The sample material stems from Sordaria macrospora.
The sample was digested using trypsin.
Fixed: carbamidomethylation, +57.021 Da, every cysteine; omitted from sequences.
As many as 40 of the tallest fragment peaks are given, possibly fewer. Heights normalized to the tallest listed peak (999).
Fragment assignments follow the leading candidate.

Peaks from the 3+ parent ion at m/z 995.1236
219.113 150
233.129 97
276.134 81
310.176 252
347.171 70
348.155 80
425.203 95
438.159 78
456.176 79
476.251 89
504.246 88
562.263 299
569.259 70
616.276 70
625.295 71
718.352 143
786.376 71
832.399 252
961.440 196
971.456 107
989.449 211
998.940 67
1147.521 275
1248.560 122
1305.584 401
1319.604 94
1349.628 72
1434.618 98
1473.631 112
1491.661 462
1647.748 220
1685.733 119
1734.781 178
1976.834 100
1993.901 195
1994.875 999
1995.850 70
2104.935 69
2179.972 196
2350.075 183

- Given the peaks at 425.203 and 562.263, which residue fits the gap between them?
  The gap comes to 137.060. The residue that fits is histidine (H), residue mass 137.059.

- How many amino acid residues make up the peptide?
  It contains 28 residues.

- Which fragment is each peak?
  y2 310.176; y3 425.203; y4 562.263; y6 718.352; y7 832.399; y8 961.440; y9 1147.521; y10 1248.560; y11 1305.584; y12 1434.618; y13 1491.661; y15 1647.748; y16 1734.781; y18 1994.875; y20 2179.972; y22 2350.075; b2 219.113; b3 347.171; y13-H2O 1473.631; y19-H2O 2104.935; b6-H2O 616.276; b8-H2O 786.376; b10-H2O 971.456; b13-NH3 1319.604; int FQ 276.134; int PYS 348.155; int PYSGV 504.246

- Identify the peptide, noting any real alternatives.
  {"AFQGTEGLGQPYSGVGEGTWENGVHDYK": "99%"}

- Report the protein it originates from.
  chitinase (SMACR_06074, A0A8S8ZG41), residues 396 to 423.

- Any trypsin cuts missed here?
  Zero.

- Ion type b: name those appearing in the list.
  b2 and b3.

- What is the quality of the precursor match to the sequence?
  Using the theoretical m/z of 995.1213, one obtains an error of +2.3 ppm.